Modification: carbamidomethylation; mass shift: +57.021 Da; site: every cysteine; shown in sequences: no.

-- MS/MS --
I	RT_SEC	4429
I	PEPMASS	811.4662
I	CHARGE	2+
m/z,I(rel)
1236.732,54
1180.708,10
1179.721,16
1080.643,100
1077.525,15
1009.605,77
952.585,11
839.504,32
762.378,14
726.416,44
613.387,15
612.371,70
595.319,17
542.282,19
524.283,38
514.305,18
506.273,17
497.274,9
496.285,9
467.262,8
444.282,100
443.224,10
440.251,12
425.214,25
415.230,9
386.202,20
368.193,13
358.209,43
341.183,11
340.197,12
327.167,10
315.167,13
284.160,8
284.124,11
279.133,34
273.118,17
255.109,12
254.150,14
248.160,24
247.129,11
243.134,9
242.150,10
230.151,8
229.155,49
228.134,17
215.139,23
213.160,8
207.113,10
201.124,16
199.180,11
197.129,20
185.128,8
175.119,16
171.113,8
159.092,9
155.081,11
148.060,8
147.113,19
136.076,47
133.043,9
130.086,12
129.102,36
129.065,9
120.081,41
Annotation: 147.11 -> y1+ +K, 248.16 -> y2+ +T, 444.28 -> y4+ +PV, 612.37 -> y6+ +PA, 726.42 -> y7+ +N, 839.50 -> y8+ +I, 952.59 -> y9+ +L, 1009.61 -> y10+ +G, 1080.64 -> y11+ +A, 1179.72 -> y12+ +V, 1236.73 -> y13+ +G, 129.07 -> b2+ +AG, 273.12 -> b4+ +SG, 386.20 -> b5+ +L, 443.22 -> b6+ +G, 129.10 -> y1-H2O+, 130.09 -> y1-NH3+, 230.15 -> y2-H2O+, 255.11 -> b4-H2O+, 368.19 -> b5-H2O+, 425.21 -> b6-H2O+, 524.28 -> b7-H2O+, 595.32 -> b8-H2O+, 358.21 -> a5+, 415.23 -> a6+, 171.11 -> GL internal, 197.13 -> PV internal, 201.12 -> VT internal, 228.13 -> IN internal, 242.15 -> AGL internal, 315.17 -> GSGL internal
Leading candidate: AGSGLGVAGLINPAPVTK, 0.99
Elemental formula: C72H124N20O22; Calculated mass: 1620.9199 Da; Matched intensity: 63%; Organism: Giardia intestinalis; Stretches of unproven order: A1-G2, S3-G4, P13-A14, P15-V16

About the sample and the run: Organism(s): Giardia lamblia ATCC 50803. Proteomic comparison of two UV-mutagenesis-derived, in vitro selected metronidazole-resistant Giardia intestinalis lines (M1, M2) and a spontaneous sensitive revertant (M1NR) with their parental line WB-C6, to find changes underlying metronidazole resistance. Four replicates per line were grown without metronidazole; M1 was also grown with 20 µM metronidazole. Recorded for this sample: material: trophozoite cells; medium: TYI-S-33; strain: WB-C6; genotype: parental, metronidazole sensitive. Proteolysis was carried out with trypsin. Spectra from Q Exactive Plus, fragmentation method HCD.